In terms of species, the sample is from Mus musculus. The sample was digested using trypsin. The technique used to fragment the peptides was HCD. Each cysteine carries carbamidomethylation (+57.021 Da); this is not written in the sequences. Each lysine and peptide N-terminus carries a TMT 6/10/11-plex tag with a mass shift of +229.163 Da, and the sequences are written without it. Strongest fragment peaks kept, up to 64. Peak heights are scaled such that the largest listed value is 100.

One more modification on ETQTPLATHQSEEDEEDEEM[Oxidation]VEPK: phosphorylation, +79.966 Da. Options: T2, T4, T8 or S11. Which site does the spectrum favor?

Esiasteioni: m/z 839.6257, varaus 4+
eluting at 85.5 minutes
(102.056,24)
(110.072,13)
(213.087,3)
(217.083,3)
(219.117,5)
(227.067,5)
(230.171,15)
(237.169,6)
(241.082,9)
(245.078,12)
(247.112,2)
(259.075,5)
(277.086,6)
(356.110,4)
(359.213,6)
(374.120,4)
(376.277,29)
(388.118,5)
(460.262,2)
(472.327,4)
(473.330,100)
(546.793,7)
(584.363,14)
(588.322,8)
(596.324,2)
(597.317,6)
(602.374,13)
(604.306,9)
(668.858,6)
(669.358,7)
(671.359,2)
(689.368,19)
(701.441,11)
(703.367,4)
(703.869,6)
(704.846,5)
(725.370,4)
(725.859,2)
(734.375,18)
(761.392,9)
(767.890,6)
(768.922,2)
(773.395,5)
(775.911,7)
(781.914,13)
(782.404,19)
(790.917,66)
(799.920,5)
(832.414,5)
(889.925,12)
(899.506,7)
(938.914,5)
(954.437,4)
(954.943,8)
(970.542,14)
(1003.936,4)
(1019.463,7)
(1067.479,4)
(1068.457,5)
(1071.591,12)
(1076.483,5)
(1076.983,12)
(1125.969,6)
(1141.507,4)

S11 is the site: ETQTPLATHQS[Phospho]EEDEEDEEM[Oxidation]VEPK. The modification must be on S11, not on T8, to fit b10^2 at 668.858 and b8 at 1071.591. A fit to b4 at 689.368, b7 at 970.542 and b8 at 1071.591 is obtained with S11 and not with T4. On the basis of b4 at 689.368, b7 at 970.542 and b8 at 1071.591, the site that fits is S11, not T2.

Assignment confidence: 98%
Peaks accounted for: 102.06 [imm(E)] | 110.07 [imm(H)] | 217.08 [internal ED-CO] | 219.12 [internal M[Oxidation]V-CO] | 227.07 [internal ED-H2O] | 230.17 [cleaved tag] | 237.17 [y2^2] | 245.08 [internal ED] | 247.11 [internal M[Oxidation]V] | 259.08 [internal EM[Oxidation]-H2O] | 277.09 [internal EM[Oxidation]] | 356.11 [internal EED-H2O] | 359.21 [b1] | 374.12 [internal EED] | 376.28 [y1] | 460.26 [b2] | 473.33 [y2] | 584.36 [y3-H2O] | 588.32 [b3] | 602.37 [y3] | 668.86 [b10^2] | 669.36 [b10^2+i] | 671.36 [b4-H2O] | 689.37 [b4] | 701.44 [y4] | 703.37 [b11-H3PO4^2] | 703.87 [b11-H3PO4^2+i] | 767.89 [b12-H3PO4^2] | 832.41 [b13-H3PO4^2] | 889.93 [b14-H3PO4^2] | 899.51 [b6] | 938.91 [b14^2] | 970.54 [b7] | 1071.59 [b8] | 1076.48 [b17-H3PO4^2] | 1076.98 [b17-H3PO4^2+i]